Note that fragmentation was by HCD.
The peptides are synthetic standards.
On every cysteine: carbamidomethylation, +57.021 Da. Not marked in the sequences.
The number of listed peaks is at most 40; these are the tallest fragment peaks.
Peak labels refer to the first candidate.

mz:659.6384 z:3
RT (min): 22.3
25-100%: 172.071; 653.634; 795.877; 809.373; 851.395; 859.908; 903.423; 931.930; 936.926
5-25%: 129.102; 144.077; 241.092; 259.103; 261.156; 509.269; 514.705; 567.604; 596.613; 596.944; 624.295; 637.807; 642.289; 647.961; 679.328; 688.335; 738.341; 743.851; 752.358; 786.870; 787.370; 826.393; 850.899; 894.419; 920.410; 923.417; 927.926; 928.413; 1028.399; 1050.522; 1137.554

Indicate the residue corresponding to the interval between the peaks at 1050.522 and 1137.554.
Taking the difference yields 87.032, in agreement with serine (S), residue mass 87.032.

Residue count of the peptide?
A total of 18 residues.

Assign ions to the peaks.
261.156	y2+ +NK
509.269	y4+ +TF
624.295	y5+ +D
738.341	y6+ +N
809.373	y7+ +A
1050.522	y9+ +LQ
1137.554	y10+ +S
637.807	y11++ +H
688.335	y12++ +T
752.358	y13++ +Q
795.877	y14++ +S
859.908	y15++ +Q
903.423	y16++ +S
931.930	y17++ +G
172.071	b2+ +NG
259.103	b3+ +S
129.102	y1-H2O+
920.410	y8-NH3+
679.328	y12-H2O++
743.851	y13-NH3++
786.870	y14-H2O++
787.370	y14-NH3++
850.899	y15-H2O++
851.395	y15-NH3++
894.419	y16-H2O++
923.417	y17-NH3++
241.092	b3-H2O+
144.077	a2+
653.634	parent-H2O+++

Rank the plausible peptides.
NGSQSQTHSLQANDTFNK (prob. 99%)

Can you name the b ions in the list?
b2 and b3.

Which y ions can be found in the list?
y2, y4, y5, y6, y7, y9, y10, y11, y12, y13, y14, y15, y16 and y17.

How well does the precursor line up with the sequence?
By calculation the m/z is 659.6401, which means an error of -2.5 ppm.

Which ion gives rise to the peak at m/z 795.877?
m/z 795.877 is labelled y14++, which refers to the last 14 residues (SQTHSLQANDTFNK), charge 2+.